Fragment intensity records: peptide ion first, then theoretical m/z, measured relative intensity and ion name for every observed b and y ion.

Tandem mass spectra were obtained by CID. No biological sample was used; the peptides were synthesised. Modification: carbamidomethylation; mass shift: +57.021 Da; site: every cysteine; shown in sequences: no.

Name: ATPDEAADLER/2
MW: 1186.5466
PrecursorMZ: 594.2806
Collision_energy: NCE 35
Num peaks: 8
417.25 10 y3
508.24 999 y9++
532.27 20 y4
585.25 140 b6
603.31 20 y5
674.35 20 y6
803.39 10 y7
1015.47 70 y9

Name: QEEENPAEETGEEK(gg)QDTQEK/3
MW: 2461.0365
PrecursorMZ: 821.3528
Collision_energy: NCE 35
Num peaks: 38
258.11 30 b2
276.16 30 y2
387.15 30 b3
404.21 20 y3
495.75 130 y7++
505.26 160 y4
516.19 10 b4
560.27 30 y8++
620.29 120 y5
624.79 40 y9++
630.24 50 b5
653.30 170 y10++
703.82 210 y11++
727.29 10 b6
748.35 180 y6
768.34 310 y12++
798.33 20 b7
832.87 90 y13++
857.86 30 b14++
868.38 110 y14++
916.91 999 y15++
921.88 10 b15++
927.37 10 b8
973.93 799 y16++
979.40 30 b16++
990.49 100 y7
1029.92 110 b17++
1038.45 290 y17++
1056.41 20 b9
1093.95 120 b18++
1102.97 310 y18++
1119.53 50 y8
1158.47 60 b19++
1167.50 30 y19++
1248.57 20 y9
1305.59 60 y10
1406.64 20 y11
1535.68 20 y12

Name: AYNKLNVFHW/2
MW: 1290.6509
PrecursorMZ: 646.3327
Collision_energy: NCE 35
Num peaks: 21
205.10 80 y1
235.11 100 b2
342.16 390 y2
349.15 70 b3
472.26 80 y7++
475.76 20 b8++
477.25 130 b4
489.22 420 y3
529.28 539 y8++
544.29 999 b9++
588.29 210 y4
590.33 270 b5
610.81 180 y9++
702.34 480 y5
704.37 150 b6
803.44 410 b7
815.42 759 y6
943.51 230 y7
950.51 569 b8
1057.56 190 y8
1087.57 200 b9

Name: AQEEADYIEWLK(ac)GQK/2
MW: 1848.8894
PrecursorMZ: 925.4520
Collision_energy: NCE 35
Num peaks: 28
329.15 30 b3
332.19 290 y3
458.19 70 b4
502.30 569 y4
529.23 100 b5
615.38 490 y5
644.25 200 b6
661.34 10 y10++
696.86 10 y11++
761.38 20 y12++
801.46 999 y6
807.32 360 b7
825.90 150 y13++
852.40 30 b14++
889.93 20 y14++
930.50 280 y7
1043.59 829 y8
1049.44 559 b9
1206.65 519 y9
1235.52 340 b10
1321.68 509 y10
1348.61 450 b11
1392.72 300 y11
1518.71 599 b12
1521.76 130 y12
1575.73 60 b13
1650.80 150 y13
1703.79 250 b14

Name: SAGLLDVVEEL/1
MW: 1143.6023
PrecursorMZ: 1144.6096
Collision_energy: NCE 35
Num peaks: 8
442.27 30 b5
557.29 50 b6
656.36 260 b7
755.43 380 b8
884.47 420 b9
986.54 10 y9
1013.51 999 b10
1057.58 10 y10

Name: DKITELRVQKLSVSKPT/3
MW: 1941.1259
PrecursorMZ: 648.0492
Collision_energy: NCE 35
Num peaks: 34
216.63 30 y4++
217.12 140 y2
244.13 60 b2
345.21 10 y3
357.21 110 b3
428.75 20 b7++
430.27 20 y8++
432.25 20 y4
458.26 20 b4
531.31 30 y5
542.31 30 b9++
543.83 10 y10++
587.30 60 b5
606.36 120 b10++
618.35 130 y6
621.88 80 y11++
662.90 110 b11++
678.42 220 y12++
700.39 10 b6
706.42 30 b12++
731.43 70 y7
742.94 160 y13++
755.95 120 b13++
793.47 909 y14++
799.47 110 b14++
850.01 909 y15++
856.49 30 b7
859.52 20 y8
863.51 999 b15++
912.04 20 b16++
955.56 20 b8
1083.62 30 b9
1211.71 20 b10
1324.79 20 b11

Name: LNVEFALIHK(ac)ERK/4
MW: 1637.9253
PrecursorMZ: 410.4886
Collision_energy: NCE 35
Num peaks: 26
152.11 10 y2++
201.46 30 y4+++
228.13 170 b2
284.84 20 y6+++
301.68 20 y4++
303.21 10 y2
322.53 140 y7+++
327.20 50 b3
346.21 150 y8+++
370.21 100 y5++
395.24 310 y9+++
426.76 320 y6++
432.26 250 y3
438.25 30 y10+++
456.25 110 b4
471.27 699 y11+++
483.30 999 y7++
498.28 50 b12+++
509.29 200 y12+++
518.82 330 y8++
519.29 170 b9++
592.35 280 y9++
603.31 190 b5
604.35 50 b10++
656.87 130 y10++
674.35 80 b6